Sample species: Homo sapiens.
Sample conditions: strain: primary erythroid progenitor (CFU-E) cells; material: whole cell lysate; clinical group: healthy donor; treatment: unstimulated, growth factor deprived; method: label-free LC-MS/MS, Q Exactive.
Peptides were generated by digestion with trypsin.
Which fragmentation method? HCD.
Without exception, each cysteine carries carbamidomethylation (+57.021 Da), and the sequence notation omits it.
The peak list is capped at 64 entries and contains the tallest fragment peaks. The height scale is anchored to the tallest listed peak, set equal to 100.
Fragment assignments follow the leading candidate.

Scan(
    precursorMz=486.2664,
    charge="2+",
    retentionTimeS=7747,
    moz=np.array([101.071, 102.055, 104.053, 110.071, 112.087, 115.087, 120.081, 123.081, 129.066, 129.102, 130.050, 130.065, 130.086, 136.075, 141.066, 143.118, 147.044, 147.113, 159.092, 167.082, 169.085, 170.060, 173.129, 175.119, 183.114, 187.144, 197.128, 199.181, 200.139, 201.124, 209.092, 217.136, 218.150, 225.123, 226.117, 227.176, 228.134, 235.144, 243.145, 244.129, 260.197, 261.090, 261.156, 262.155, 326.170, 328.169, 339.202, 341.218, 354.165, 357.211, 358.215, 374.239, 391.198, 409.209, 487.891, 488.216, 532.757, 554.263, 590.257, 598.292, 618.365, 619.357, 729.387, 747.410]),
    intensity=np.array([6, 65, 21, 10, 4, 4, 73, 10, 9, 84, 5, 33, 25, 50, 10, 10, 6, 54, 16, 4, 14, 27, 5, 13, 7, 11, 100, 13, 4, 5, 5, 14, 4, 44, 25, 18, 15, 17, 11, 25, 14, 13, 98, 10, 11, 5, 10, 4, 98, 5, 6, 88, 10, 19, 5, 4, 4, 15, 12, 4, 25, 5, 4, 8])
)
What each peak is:
147.113  y(1) +K
261.156  y(2) +N
374.239  y(3) +L
618.365  y(5) +MI
747.410  y(6) +E
225.123  b(2) +[-17.0265]-QL
354.165  b(3) +E
598.292  b(5) +MI
129.102  y(1)-H2O
130.086  y(1)-NH3
243.145  y(2)-H2O
244.129  y(2)-NH3
357.211  y(3)-NH3
197.128  a(2)
326.170  a(3)
199.181  int IL-CO
200.139  int LN-CO
227.176  int IL
228.134  int LN
261.090  int EM
341.218  int ILN
358.215  int MIL
101.071  Q immonium
102.055  E immonium
104.053  M immonium
Putative peptide: [-17.0265]-QLEMILNK
Confidence: 0.99
Calculated monoisotopic mass: 970.5158 Da | Mass error: +2.6 ppm | Bonds covered: 5 of 7 | Observed mass: 970.518 Da